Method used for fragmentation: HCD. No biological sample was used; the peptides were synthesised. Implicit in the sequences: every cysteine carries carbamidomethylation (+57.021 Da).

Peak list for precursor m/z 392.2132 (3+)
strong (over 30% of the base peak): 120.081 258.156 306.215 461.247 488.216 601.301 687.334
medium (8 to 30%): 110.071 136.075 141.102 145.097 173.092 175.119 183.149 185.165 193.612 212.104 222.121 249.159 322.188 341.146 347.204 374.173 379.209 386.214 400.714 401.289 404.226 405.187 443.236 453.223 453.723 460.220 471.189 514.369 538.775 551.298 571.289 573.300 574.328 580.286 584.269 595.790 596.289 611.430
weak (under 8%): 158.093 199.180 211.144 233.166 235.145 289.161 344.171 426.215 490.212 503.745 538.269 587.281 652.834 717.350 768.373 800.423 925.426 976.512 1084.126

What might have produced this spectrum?
NPEFILGGATR
Chance of being right: 0.99
Also possible: none found

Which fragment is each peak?
120.081 Imm-F | 145.097 internal AT-CO | 158.093 y1-NH3+ | 173.092 internal AT | 175.119 y1+ | 193.612 y4-H2O++ | 212.104 b2+ | 222.121 y5-H2O++ | 258.156 y2-H2O+ | 341.146 b3+ | 347.204 y3+ | 374.173 internal PEF | 386.214 precursor-H2O+++ | 404.226 y4+ | 443.236 y5-H2O+ | 460.220 a4+ | 461.247 y5+ | 471.189 b4-NH3+ | 488.216 b4+ | 573.300 a5+ | 574.328 y6+ | 584.269 b5-NH3+ | 601.301 b5+